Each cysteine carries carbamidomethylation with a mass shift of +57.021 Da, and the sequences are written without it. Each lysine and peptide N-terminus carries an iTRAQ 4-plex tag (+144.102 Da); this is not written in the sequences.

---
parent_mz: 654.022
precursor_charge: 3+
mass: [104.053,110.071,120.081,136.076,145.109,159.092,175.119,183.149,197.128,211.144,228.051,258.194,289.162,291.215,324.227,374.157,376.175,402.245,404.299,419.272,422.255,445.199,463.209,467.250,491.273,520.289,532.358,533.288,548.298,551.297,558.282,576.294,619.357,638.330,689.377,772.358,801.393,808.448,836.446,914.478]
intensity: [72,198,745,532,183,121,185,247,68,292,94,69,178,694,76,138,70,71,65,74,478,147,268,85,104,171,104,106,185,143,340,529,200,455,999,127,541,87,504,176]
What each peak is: 291.22 is y1; 422.26 is y2; 551.30 is y3; 638.33 is y4; 801.39 is y5; 914.48 is y6; 376.18 is b2; 463.21 is b3; 576.29 is b4; 689.38 is b5; 836.45 is b6; 533.29 is y3-H2O; 445.20 is b3-H2O; 558.28 is b4-H2O; 548.30 is a4; 808.45 is a6; 183.15 is internal PL-CO; 211.14 is internal PL; 324.23 is internal PLI; 104.05 is imm. M; 120.08 is imm. F; 136.08 is imm. Y; 145.11 is cleaved tag
Matches:
* ACSILFPLIYSEMK	high
Modified residues: only the fixed ones
Calculated monoisotopic mass: 1959.0453 Da
Explained intensity: 79%
Bonds covered: 11 of 13
Protein: Squalene monooxygenase (Sqle, P52019)
Order not fixed by the main ion series: A1-C2, P7-L8

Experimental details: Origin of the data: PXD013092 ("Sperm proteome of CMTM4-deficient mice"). This sample is of Mus musculus origin. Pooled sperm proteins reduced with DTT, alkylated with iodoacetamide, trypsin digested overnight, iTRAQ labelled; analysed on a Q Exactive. The peptides result from digestion with trypsin. Recorded on Q Exactive.